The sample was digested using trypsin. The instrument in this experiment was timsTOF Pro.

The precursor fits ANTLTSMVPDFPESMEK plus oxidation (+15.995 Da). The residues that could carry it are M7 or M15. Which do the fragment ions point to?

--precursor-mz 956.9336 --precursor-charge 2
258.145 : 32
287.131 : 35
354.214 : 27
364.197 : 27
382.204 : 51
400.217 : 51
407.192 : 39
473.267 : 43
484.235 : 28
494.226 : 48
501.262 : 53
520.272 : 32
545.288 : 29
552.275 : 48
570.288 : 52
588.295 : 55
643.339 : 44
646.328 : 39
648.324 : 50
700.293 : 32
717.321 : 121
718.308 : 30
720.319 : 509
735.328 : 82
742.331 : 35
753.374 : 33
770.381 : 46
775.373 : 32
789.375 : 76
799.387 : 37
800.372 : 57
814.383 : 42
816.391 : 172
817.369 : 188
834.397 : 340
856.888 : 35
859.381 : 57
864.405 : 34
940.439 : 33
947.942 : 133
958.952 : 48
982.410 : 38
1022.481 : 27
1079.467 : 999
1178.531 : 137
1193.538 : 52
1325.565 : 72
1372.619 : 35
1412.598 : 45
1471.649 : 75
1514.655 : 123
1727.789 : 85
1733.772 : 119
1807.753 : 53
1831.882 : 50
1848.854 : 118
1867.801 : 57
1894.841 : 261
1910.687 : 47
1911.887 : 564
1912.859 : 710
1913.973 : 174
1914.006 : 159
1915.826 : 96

Putting the modification on M7 matches y6 at 720.319, b8 at 834.397 and y9 at 1079.467; putting it on M15 does not. Site: M7. Peptide: ANTLTSM(+15.99)VPDFPESMEK.

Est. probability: 0.99
Fragment annotation:
1079.467,y9
1912.859,precursor
720.319,y6
834.397,b8
817.369,b8-NH3
816.391,b8-H2O
1178.531,y10
717.321,b7-H2O
1727.789,y15
735.328,b7
1325.565,y11
588.295,b6
501.262,b5
570.288,b6-H2O
1193.538,b11
400.217,b4
382.204,b4-H2O
494.226,y4
1412.598,y12
473.267,a5
407.192,y3
982.410,y8
287.131,b3
258.145,y2-H2O
718.308,b7-NH3
484.235,b5-NH3